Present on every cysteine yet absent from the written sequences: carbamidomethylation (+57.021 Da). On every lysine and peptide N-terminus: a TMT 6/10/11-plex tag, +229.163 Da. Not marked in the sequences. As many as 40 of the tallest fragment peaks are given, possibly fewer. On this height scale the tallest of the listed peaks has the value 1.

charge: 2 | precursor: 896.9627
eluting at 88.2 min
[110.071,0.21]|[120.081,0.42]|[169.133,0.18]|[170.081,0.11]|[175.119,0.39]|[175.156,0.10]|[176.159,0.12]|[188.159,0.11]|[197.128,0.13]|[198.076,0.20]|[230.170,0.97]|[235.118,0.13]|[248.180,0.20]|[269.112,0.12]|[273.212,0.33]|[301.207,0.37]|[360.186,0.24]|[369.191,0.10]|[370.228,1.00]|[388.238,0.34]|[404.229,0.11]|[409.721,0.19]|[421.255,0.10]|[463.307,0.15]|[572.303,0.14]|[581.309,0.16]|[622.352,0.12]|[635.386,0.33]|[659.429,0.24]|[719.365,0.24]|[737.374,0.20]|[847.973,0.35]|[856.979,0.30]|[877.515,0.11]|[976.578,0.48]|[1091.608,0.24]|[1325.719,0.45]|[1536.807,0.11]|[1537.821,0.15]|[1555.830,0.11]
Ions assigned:
mz,ion
175.119,y1
421.255,y3
635.386,y5
877.515,y7
976.578,y8
1091.608,y9
1325.719,y11
301.207,b1
404.229,y3-NH3
370.228,b2-H3PO4
719.365,b5-H3PO4
409.721,b6-H3PO4 2+
581.309,b9-H3PO4 2+
273.212,a1
847.973,precursor-H3PO4 2+
235.118,int PH
110.071,imm H
120.081,imm F
230.170,whole tag
Top hit: AS(ph)PHDVLETIFVR
Estimated probability: 99%
Modifications: phosphorylation on S2
Calculated mass: 1791.9123 Da
Matched intensity: 66%
Bonds covered: 8 of 12
Protein match: Autophagy-related protein 13 (ATG13, O75143)
Taxon: Homo sapiens
Observed mass: 1791.911 Da

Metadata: The sample is from Homo sapiens. Conditions of this sample: strain: KKU-213; material: biliary tract cancer cells; extract: IMAC phosphopeptide enrichment. Proteolytic enzyme: trypsin. The instrument was Q Exactive.